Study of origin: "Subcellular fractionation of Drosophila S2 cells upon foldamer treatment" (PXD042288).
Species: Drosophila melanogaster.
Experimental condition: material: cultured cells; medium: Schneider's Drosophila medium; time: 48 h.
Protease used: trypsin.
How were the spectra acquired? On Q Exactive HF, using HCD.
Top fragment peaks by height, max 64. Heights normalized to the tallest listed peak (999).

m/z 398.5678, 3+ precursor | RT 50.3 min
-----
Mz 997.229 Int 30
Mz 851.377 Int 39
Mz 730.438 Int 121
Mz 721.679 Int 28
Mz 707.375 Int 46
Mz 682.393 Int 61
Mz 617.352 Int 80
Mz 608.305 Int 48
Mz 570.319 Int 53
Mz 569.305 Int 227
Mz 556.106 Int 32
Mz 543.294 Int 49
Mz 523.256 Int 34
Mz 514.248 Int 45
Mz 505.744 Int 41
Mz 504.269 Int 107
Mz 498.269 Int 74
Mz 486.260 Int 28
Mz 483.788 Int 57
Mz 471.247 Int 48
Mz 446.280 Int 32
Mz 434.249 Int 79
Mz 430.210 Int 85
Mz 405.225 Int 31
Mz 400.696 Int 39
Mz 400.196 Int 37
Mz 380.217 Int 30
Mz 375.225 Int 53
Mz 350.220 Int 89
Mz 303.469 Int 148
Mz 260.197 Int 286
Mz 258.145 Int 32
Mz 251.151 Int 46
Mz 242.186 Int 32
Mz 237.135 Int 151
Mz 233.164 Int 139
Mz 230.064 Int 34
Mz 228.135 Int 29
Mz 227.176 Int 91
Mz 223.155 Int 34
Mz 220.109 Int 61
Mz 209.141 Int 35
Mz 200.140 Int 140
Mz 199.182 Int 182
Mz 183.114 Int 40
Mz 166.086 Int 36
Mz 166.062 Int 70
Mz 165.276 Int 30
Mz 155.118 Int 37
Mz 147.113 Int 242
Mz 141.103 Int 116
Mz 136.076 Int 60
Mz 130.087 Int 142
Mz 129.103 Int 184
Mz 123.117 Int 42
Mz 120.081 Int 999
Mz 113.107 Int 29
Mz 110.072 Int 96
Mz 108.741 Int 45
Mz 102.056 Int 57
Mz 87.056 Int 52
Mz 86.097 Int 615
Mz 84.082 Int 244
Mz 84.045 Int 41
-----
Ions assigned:
147.113 → y1 +K
260.197 → y2 +I
375.225 → y3 +D
504.269 → y4 +E
617.352 → y5 +L
730.438 → y6 +I
434.249 → y7++ +H
483.788 → y8++ +V
228.135 → b2 +NI
129.103 → y1-H2O
130.087 → y1-NH3
242.186 → y2-H2O
486.260 → y4-H2O
87.056 → a1
200.140 → a2
350.220 → int. IVH
471.247 → int. ILED
84.045 → Imm-E-H2O
84.082 → Imm-K-NH3
86.097 → Imm-L/I
102.056 → Imm-E
110.072 → Imm-H
What it could be:
- NIVHILEDIK	99%
Error: -0.0 ppm; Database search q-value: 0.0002; Neutral mass: 1192.682 Da; Order not shown by the fragments: N1-I2